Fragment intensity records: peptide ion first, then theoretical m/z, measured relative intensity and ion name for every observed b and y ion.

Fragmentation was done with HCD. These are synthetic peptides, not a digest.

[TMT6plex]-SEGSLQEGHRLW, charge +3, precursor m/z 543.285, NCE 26
205.097: 6 (y1)
306.174: 6 (y4^2+)
318.181: 3 (y2)
334.685: 18 (y5^2+)
399.206: 7 (y6^2+)
446.245: 3 (b2)
463.236: 9 (y7^2+)
474.282: 11 (y3)
503.266: 12 (b3)
519.778: 5 (y8^2+)
563.294: 2 (y9^2+)
577.786: 4 (b9^2+)
590.298: 100 (b4)
611.341: 18 (y4)
655.836: 20 (b10^2+)
656.326: 12 (y11^2+)
668.363: 65 (y5)
703.382: 68 (b5)
712.378: 13 (b11^2+)
797.405: 64 (y6)
831.441: 20 (b6)
925.464: 22 (y7)
960.484: 6 (b7)
1017.505: 5 (b8)

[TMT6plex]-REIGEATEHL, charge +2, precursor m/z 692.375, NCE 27
269.161: 33 (y2)
386.271: 6 (b1)
398.203: 5 (y3)
443.253: 2 (b6^2+)
493.777: 3 (b7^2+)
499.251: 3 (y4)
515.314: 3 (b2)
558.298: 36 (b8^2+)
570.288: 9 (y5)
626.828: 100 (b9^2+)
628.398: 3 (b3)
756.352: 3 (y7)
814.462: 7 (b5)
869.436: 3 (y8)
885.499: 3 (b6)
986.547: 4 (b7)
1115.589: 27 (b8)

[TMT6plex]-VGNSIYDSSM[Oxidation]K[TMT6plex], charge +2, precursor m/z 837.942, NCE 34
329.239: 77 (b1)
376.276: 44 (y1)
386.260: 28 (b2)
500.303: 34 (b3)
523.311: 5 (y2)
587.335: 43 (b4)
610.343: 5 (y3)
697.375: 44 (y4)
700.419: 45 (b5)
812.402: 10 (y5)
863.482: 24 (b6)
975.465: 14 (y6)
978.509: 100 (b7)
1065.541: 9 (b8)
1152.573: 10 (b9)
1175.582: 3 (y8)
1346.646: 8 (y10)

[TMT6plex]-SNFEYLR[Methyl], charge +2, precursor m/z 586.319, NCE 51
189.135: 100 (y1)
302.219: 6 (y2)
317.202: 32 (b1)
431.245: 67 (b2)
465.282: 7 (y3)
578.314: 25 (b3)
594.325: 2 (y4)
707.356: 17 (b4)

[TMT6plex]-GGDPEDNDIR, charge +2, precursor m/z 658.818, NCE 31
175.119: 10 (y1)
287.192: 2 (b1)
288.203: 100 (y2)
459.240: 89 (b3)
517.273: 20 (y4)
632.300: 5 (y5)
685.335: 6 (b5)
800.362: 20 (b6)
858.395: 67 (y7)
914.405: 2 (b7)
1029.432: 73 (b8)
1030.444: 10 (y9)
1142.516: 4 (b9)

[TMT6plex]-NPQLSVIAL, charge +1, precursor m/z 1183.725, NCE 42
316.223: 38 (y3)
344.213: 100 (b1)
441.266: 19 (b2)
569.324: 46 (b3)
682.409: 21 (b4)
769.441: 20 (b5)
840.519: 3 (y8)
868.509: 2 (b6)